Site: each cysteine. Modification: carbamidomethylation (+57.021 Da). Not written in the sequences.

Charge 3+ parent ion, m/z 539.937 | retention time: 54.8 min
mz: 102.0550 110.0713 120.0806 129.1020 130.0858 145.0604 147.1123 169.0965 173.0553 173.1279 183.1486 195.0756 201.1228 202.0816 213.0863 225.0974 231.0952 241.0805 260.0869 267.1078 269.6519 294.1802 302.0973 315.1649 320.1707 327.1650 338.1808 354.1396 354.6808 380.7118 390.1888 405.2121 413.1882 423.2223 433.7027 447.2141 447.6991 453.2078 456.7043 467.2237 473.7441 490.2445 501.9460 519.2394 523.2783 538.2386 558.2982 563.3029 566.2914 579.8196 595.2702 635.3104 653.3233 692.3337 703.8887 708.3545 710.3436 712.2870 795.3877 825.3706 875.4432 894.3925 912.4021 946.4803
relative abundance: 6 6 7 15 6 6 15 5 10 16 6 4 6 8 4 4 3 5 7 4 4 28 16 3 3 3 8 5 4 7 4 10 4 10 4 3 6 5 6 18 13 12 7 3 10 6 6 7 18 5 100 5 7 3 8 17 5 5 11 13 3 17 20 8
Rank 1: EESNLVADLKENEK
ID confidence: strong
Elemental formula: C67H112N18O28 | Calculated monoisotopic mass: 1616.7893 Da | Order not fixed by the main ion series: E1-N4, L9-K10, E11-E13
Fragment ions:
a1 102.0550
y1-H2O 129.1020
y1-NH3 130.0858
y1 147.1123
a2 231.0952
b2-H2O 241.0805
y5-H2O++ 315.1649
y6++ 380.7118
y8++ 473.7441
y4 519.2394
y9++ 523.2783
y10++ 579.8196
y7 875.4432
y8 946.4803
Probable second peptide in the scan: LSHEVSGDSLGDEFK (3+), giving b2 201.1228, y2 294.1802, b3 338.1808, y3 423.2223, b4 467.2237, b5 566.2914, y5 595.2702, b6 653.3233, y6 708.3545, b7 710.3436, y7 795.3877, b8 825.3706, b9 912.4021

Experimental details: In terms of species, the sample is from Marchantia polymorpha. Cleavage enzyme: trypsin. Setup: Q Exactive Plus, HCD.